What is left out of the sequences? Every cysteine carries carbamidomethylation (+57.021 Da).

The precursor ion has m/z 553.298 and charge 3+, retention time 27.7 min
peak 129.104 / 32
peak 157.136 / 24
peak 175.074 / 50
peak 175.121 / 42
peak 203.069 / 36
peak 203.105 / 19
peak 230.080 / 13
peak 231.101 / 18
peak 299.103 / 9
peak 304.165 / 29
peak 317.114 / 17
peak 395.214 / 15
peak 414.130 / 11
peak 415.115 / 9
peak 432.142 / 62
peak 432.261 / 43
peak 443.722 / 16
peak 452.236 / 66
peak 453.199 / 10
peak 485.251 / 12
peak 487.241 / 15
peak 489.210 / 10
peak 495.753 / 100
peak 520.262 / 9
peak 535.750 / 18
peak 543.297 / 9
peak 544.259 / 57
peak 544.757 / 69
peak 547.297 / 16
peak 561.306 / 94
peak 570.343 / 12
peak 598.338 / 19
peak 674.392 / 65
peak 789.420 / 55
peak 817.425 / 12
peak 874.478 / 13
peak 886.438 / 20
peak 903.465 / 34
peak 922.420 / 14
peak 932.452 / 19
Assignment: RAEQIKN[+0.9840]GTDVVGNR
ID confidence: more likely than not
Identified fragments:
peak 129.104 / 32 [unknown]
peak 157.136 / 24 [unknown]
peak 175.074 / 50 [unknown]
peak 175.121 / 42 [y1]
peak 203.069 / 36 [unknown]
peak 203.105 / 19 [unknown]
peak 230.080 / 13 [unknown]
peak 231.101 / 18 [unknown]
peak 299.103 / 9 [unknown]
peak 304.165 / 29 [unknown]
peak 317.114 / 17 [unknown]
peak 395.214 / 15 [unknown]
peak 414.130 / 11 [unknown]
peak 415.115 / 9 [unknown]
peak 432.142 / 62 [unknown]
peak 432.261 / 43 [unknown]
peak 443.722 / 16 [unknown]
peak 452.236 / 66 [unknown]
peak 453.199 / 10 [unknown]
peak 485.251 / 12 [b4]
peak 487.241 / 15 [unknown]
peak 489.210 / 10 [unknown]
peak 495.753 / 100 [unknown]
peak 520.262 / 9 [unknown]
peak 535.750 / 18 [unknown]
peak 543.297 / 9 [unknown]
peak 544.259 / 57 [unknown]
peak 544.757 / 69 [unknown]
peak 547.297 / 16 [p-H2O+++]
peak 561.306 / 94 [unknown]
peak 570.343 / 12 [a5]
peak 598.338 / 19 [b5]
peak 674.392 / 65 [unknown]
peak 789.420 / 55 [unknown]
peak 817.425 / 12 [y8]
peak 874.478 / 13 [unknown]
peak 886.438 / 20 [unknown]
peak 903.465 / 34 [unknown]
peak 922.420 / 14 [unknown]
peak 932.452 / 19 [y9]

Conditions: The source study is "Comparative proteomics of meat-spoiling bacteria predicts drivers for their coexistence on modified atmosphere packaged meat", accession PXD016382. Experimental condition: material: bacterial cells; medium: meat simulation medium; time: exponential growth phase. Peptides were generated by digestion with trypsin. Recorded with HCD fragmentation (instrument: Q Exactive HF-X).